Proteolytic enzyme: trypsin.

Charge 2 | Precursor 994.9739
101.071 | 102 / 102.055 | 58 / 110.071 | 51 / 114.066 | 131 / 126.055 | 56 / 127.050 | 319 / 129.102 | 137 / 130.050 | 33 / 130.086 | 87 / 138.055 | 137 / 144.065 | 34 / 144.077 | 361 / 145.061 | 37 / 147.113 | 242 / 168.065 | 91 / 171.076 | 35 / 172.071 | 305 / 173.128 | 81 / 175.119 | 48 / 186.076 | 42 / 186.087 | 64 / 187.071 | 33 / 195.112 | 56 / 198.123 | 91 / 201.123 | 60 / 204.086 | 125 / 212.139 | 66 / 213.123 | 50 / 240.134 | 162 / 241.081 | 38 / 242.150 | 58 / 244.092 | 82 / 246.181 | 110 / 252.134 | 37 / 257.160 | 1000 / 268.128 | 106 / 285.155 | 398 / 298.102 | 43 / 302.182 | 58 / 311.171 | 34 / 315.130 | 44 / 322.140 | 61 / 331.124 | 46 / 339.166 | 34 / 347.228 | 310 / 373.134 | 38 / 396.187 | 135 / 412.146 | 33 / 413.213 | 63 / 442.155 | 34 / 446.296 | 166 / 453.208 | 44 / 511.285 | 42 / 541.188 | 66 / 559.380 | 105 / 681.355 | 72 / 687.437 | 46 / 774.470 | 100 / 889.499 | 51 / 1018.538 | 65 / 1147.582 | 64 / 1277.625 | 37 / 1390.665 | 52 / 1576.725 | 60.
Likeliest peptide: [Carbamidomethyl]-NLQGENEEEDSGAIVTVK (0.75); anything else (0.25)
Fragment ions:
- imm. Q, 101.071
- imm. E, 102.055
- int SG-H2O, 127.050
- y1-H2O, 129.102
- y1-NH3, 130.086
- a1, 144.077
- int SG, 145.061
- y1, 147.113
- b1, 172.071
- int VT-CO, 173.128
- int QG, 186.087
- int GE, 187.071
- int VT, 201.123
- int LQ, 242.150
- int EN, 244.092
- y2, 246.181
- a2, 257.160
- b2-NH3, 268.128
- b2, 285.155
- int QGE, 315.130
- int DSGA, 331.124
- y3, 347.228
- int ENE, 373.134
- b3-NH3, 396.187
- b3, 413.213
- y4, 446.296
- b4-NH3, 453.208
- y5, 559.380
- y7, 687.437
- y8, 774.470
- y9, 889.499
- y10, 1018.538
- y11, 1147.582
- y13, 1390.665
- y15, 1576.725